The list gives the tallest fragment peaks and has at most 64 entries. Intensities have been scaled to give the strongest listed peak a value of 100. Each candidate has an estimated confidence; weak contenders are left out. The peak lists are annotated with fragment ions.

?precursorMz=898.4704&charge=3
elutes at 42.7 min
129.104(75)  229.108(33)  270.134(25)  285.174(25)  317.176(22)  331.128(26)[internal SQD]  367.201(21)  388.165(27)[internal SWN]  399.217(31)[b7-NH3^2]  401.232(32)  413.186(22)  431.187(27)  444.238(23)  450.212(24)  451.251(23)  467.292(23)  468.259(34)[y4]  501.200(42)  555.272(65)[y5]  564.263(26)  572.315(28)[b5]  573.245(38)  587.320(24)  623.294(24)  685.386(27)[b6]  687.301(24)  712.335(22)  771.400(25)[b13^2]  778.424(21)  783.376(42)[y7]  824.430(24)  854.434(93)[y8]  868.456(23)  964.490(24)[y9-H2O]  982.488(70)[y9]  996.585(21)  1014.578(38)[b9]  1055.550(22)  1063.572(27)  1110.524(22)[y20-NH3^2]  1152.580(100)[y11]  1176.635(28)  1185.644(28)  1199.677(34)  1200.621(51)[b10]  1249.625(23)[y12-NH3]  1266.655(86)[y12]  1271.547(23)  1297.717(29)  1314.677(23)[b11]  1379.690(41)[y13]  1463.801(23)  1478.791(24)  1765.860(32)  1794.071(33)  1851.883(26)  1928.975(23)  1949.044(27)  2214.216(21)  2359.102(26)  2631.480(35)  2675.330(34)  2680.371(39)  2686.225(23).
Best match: LKSQDLELSWNLNGLQADLSSFKS
Match probability: 98%
Chemical formula: C119H189N31O40 | Calculated monoisotopic mass: 2692.3708 Da | Mass error: +6.9 ppm | Explained intensity: 42% | Bond coverage: 12 of 23 | Neutral mass: 2692.389 Da

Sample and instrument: This sample is of Homo sapiens origin. Peptides analyzed as is, no protease digest. MS/MS acquired on TripleTOF 5600.